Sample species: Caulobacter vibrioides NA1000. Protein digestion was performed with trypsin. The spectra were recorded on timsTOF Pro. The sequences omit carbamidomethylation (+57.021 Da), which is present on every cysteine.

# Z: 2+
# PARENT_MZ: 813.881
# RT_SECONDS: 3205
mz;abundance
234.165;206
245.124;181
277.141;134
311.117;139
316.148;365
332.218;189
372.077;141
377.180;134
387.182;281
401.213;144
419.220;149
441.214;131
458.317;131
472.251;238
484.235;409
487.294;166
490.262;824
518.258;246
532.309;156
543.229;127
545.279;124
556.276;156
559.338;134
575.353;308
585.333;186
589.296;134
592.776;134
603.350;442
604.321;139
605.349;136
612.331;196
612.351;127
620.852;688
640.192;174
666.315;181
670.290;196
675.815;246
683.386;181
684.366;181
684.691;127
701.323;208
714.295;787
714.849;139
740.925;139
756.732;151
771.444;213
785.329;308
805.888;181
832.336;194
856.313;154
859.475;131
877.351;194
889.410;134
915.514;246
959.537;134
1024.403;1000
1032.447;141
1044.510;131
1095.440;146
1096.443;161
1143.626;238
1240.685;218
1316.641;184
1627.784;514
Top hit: LSLFAAPASLDDDYE
ID confidence: 0.75
Annotated peaks: 311.117 = y2, 856.313 = y7, 1024.403 = y9, 1095.440 = y10, 532.309 = b5, 603.350 = b6, 771.444 = b8, 1316.641 = b13, 585.333 = b6-H2O, 575.353 = a6, 1096.443 = y10 isotope